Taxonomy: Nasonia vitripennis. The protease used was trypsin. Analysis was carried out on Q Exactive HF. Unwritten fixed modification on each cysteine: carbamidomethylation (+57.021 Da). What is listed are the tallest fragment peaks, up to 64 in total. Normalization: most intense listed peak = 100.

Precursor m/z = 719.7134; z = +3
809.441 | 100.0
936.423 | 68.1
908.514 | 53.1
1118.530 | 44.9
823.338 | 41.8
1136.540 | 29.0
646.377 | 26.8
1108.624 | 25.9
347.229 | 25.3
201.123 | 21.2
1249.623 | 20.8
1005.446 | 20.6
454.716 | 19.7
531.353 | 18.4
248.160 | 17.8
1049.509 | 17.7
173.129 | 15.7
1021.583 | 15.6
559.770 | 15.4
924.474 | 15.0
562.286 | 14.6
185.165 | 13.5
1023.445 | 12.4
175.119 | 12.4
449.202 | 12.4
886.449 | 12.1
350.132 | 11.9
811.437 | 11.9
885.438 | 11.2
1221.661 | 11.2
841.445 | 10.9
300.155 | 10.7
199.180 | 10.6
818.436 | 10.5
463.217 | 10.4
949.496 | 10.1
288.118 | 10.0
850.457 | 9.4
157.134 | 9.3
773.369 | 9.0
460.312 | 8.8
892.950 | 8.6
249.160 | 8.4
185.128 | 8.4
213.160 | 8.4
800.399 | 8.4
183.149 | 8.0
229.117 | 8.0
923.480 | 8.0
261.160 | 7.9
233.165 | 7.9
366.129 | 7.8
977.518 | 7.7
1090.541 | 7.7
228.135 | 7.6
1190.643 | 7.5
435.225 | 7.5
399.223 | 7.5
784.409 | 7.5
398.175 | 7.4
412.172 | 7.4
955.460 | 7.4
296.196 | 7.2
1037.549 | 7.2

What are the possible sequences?
- YCDRDLILSLVYDAIVTK: 99%

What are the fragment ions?
| m/z | ion |
|---|---|
| 248.16 | y2 |
| 347.23 | y3 |
| 460.31 | y4 |
| 531.35 | y5 |
| 646.38 | y6 |
| 809.44 | y7 |
| 908.51 | y8 |
| 1021.58 | y9 |
| 1108.62 | y10 |
| 823.34 | b6 |
| 412.17 | b6^2 |
| 936.42 | b7 |
| 1049.51 | b8 |
| 1136.54 | b9 |
| 1249.62 | b10 |
| 1118.53 | b9-H2O |
| 559.77 | b9-H2O^2 |
| 157.13 | internal-AI-CO |
| 173.13 | internal-LS-CO |
| 185.13 | internal-AI |
| 185.17 | internal-LV-CO |
| 201.12 | internal-LS |
| 213.16 | internal-LV |
| 229.12 | internal-DL |
| 300.16 | internal-DAI |
| 350.13 | internal-YDA |
| 399.22 | internal-DAIV |
| 449.20 | internal-VYDA |
| 463.22 | internal-YDAI |

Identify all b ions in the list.
b6, b7, b8, b9 and b10.

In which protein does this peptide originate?
VWFA domain-containing protein (A0A7M7QED3), residues 813 to 830; it is shared, with other genes numbering 9.

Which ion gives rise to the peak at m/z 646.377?
Identity of m/z 646.377: y6 - the last 6 residues (DAIVTK), charge 1+.

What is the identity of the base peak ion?
The peak at m/z 809.441 comes from y7, that is, the last 7 residues (YDAIVTK), charge 1+.